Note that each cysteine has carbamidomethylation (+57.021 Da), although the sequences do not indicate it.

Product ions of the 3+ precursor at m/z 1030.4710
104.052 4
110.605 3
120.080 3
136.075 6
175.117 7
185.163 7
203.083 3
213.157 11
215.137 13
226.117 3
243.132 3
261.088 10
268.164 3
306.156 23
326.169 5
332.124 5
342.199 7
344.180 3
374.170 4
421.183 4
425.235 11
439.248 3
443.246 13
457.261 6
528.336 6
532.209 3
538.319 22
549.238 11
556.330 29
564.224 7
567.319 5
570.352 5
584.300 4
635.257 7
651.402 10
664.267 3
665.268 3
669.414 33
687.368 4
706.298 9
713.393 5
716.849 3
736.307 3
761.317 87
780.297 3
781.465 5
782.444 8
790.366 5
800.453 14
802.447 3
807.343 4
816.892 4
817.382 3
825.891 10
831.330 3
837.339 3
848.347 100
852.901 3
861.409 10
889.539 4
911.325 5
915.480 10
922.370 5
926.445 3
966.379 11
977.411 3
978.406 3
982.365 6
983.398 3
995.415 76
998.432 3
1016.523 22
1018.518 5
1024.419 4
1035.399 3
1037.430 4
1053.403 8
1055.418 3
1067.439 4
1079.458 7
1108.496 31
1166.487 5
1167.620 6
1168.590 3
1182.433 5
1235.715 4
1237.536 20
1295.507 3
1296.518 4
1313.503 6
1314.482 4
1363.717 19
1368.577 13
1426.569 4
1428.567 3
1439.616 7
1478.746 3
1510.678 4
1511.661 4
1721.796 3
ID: VIETLLMDTPSSYEAAMELFSPDQDMR (high, 99%)
Mods: none; Calculated mass: 3088.4079 Da; Matched intensity: 73%; Bond coverage: 20 of 26; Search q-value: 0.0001; Source protein: Uteroglobin (SCGB1A1, P11684); Species: Homo sapiens; Residues whose order the peaks leave open: V1-I2, P10-A15
Matched peaks: 175.117 y1+ | 306.156 y2+ | 421.183 y3+ | 549.238 y4+ | 664.267 y5+ | 761.317 y6+ | 848.347 y7+ | 995.415 y8+ | 1108.496 y9+ | 1237.536 y10+ | 1368.577 y11+ | 1439.616 y12+ | 1037.430 y18++ | 213.157 b2+ | 342.199 b3+ | 443.246 b4+ | 556.330 b5+ | 669.414 b6+ | 800.453 b7+ | 915.480 b8+ | 1016.523 b9+ | 532.209 y4-NH3+ | 831.330 y7-NH3+ | 977.411 y8-H2O+ | 1079.458 y19-NH3++ | 425.235 b4-H2O+ | 538.319 b5-H2O+ | 651.402 b6-H2O+ | 782.444 b7-H2O+ | 185.163 a2+ | 528.336 a5+ | 203.083 int AM | 215.137 int TL | 243.132 int IE | 261.088 int ME | 326.169 int IET-H2O | 332.124 int AME | 344.180 int IET | 374.170 int MEL | 457.261 int IETL | 564.224 int PSSYE | 635.257 int PSSYEA | 104.052 immonium M | 120.080 immonium F | 136.075 immonium Y | 978.406 y8-H2O+ 13C

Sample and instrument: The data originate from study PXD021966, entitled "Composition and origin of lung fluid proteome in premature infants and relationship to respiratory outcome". Origin (species): Homo sapiens. Global proteomics of tracheal aspirate and plasma from intubated extremely premature infants with lung injury, to find the composition and origin of lung fluid proteins and candidate biomarkers of later respiratory outcome. This deposit contains tracheal aspirate and plasma runs from different infants. Sample details: material: tracheal aspirate; clinical group: intubated premature infant with lung injury. The protein sample was treated with trypsin for digestion. Acquisition details: instrument Q Exactive, fragmentation HCD.